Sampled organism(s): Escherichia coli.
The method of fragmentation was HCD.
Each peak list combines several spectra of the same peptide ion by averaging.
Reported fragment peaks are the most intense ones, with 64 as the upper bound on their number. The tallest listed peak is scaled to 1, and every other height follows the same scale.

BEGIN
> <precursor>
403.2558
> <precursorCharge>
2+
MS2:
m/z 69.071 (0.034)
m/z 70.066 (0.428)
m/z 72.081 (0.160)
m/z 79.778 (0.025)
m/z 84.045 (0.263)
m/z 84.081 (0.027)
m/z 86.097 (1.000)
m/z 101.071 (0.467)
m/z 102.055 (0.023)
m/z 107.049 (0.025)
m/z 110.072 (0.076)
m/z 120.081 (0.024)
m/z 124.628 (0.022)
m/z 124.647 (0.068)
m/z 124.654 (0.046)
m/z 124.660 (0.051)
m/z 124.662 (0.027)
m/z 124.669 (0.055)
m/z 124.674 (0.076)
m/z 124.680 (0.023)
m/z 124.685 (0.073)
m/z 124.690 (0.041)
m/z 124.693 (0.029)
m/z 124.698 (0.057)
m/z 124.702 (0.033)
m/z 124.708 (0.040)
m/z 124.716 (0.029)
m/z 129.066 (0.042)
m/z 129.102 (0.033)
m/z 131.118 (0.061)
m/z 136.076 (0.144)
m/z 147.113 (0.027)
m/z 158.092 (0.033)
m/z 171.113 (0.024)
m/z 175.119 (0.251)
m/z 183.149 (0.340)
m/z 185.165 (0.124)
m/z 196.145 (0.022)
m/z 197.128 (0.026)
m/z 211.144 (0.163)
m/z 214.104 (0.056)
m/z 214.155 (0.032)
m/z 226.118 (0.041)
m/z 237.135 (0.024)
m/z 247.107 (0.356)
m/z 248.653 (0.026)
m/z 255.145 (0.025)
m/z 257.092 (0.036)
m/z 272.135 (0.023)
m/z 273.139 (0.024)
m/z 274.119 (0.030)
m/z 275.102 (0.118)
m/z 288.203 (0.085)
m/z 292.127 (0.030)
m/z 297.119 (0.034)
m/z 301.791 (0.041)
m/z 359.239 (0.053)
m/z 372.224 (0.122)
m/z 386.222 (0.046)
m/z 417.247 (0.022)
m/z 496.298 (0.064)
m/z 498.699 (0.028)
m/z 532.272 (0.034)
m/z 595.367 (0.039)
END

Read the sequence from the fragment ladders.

The neutral mass is 804.497 Da for the 2+ precursor at m/z 403.2558.

Start at 19.018 (water plus a proton) and follow the y series from the C-terminus:
y1 175.119: +156.101 = R
y2 288.203: +113.084 = L/I
y3 359.239: +71.036 = A
y4 496.298: +137.059 = H
y5 595.367: +99.069 = V
MH+ exceeds the last y ion by 210.14, corresponding to a gap that may be L/I + P (this step gives no order)

That gives <gap 210.14>VHALR; these steps do not settle the rest. L is written for L/I.

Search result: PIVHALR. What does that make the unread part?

PI accounts for the 210.14 gap (calc. 210.137).
The peptide's calculated mass is 804.497 Da.

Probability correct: 0.99
Peak annotations: Imm-P 70.066 | Imm-V 72.081 | Imm-L/I 86.097 | Imm-H 110.072 | y1-NH3 158.092 | y1 175.119 | a2 183.149 | b2 211.144 | int. VH 237.135 | y4^2 248.653 | y2 288.203 | y3 359.239 | y4 496.298 | y5 595.367